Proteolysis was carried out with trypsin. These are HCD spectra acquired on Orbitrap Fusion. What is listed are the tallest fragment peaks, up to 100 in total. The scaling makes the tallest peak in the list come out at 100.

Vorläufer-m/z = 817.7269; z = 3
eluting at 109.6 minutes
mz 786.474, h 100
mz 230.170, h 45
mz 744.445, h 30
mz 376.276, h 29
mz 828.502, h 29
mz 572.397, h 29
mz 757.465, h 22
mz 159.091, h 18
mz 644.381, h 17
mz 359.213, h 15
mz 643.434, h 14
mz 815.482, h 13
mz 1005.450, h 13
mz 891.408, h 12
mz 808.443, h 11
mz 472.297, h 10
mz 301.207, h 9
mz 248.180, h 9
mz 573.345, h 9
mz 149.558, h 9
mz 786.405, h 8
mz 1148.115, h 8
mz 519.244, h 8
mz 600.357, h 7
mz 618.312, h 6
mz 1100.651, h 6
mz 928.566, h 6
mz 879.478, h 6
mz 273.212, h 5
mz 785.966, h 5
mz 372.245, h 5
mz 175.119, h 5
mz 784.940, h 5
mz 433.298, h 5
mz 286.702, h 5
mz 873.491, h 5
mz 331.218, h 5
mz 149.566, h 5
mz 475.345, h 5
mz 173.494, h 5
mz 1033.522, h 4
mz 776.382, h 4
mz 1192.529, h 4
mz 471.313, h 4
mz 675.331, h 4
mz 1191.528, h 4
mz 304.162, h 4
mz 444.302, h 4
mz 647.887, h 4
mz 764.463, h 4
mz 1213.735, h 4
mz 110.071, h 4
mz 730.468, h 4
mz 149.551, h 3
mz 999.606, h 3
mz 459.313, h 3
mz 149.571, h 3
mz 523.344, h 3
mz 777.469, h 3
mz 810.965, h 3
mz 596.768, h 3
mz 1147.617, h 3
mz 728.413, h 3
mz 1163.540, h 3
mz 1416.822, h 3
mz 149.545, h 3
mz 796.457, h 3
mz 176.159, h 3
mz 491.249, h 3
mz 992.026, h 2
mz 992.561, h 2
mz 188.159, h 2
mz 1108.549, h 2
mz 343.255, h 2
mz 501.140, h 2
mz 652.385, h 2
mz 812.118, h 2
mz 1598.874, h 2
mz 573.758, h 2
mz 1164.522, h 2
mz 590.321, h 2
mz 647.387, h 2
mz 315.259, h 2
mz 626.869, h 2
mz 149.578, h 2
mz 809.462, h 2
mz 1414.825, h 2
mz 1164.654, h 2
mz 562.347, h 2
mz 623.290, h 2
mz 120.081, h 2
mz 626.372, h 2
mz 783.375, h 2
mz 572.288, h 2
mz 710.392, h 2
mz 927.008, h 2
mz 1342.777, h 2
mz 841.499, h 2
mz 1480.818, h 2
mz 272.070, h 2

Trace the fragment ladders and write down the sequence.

Charge 3+ and m/z 817.7269 put the neutral mass of the precursor at 2450.159 Da.

y fragments, read from the C-terminus, starting with one water and one proton (19.018):
y1 376.276: +357.258 = K(+229.16)
y2 475.345: +99.069 = V
y3 572.397: +97.052 = P
y4 643.434: +71.037 = A
y6 873.491: +230.057 = a gap consistent with D + D
y7 1033.522: +160.031 = C(+57.02)
From the last y ion up to MH+: 1417.64 = an unassigned stretch

Reading the b ions from the N-terminus, with a proton (1.007) as the start:
b2 519.244: +518.237 = possibly C(+57.02) + E, after taking off the terminal +229.16 (order not shown)
b3 618.312: +99.068 = V
b4 675.331: +57.019 = G
b5 776.382: +101.051 = T
b6 891.408: +115.026 = D
b7 1005.450: +114.042 = N
b8 1191.528: +186.078 = W

Joining the ladders at b 1191.528 and y 1033.522: 227.12 = possibly A + R, or L/I + N, or Q + V (order not shown)

Putting the steps together: <518.237>VGTDNW<227.12>C[Carbamidomethyl]<230.057>APVK[TMT6plex]. This is not a full sequence.

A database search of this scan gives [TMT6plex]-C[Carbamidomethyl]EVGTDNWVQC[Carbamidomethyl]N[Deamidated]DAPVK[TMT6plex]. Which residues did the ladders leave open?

[TMT6plex]-C[Carbamidomethyl]E accounts for the 518.237 gap (calc. 518.236).
VQ accounts for the 227.12 gap (calc. 227.127).
N[Deamidated]D accounts for the 230.057 gap (calc. 230.054).
Total: 2450.161 Da calculated, 2450.159 Da from the precursor.

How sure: good
Peak identities: 159.091 (imm W), 230.170 (tag ion), 286.702 (y3++), 376.276 (y1), 475.345 (y2), 491.249 (a2), 519.244 (b2), 572.288 (y8-H2O++), 572.397 (y3), 590.321 (a3), 618.312 (b3), 643.434 (y4), 675.331 (b4), 776.382 (b5), 873.491 (y6), 891.408 (b6), 1005.450 (b7), 1033.522 (y7), 1163.540 (a8), 1191.528 (b8), 1192.529 (b8 isotope)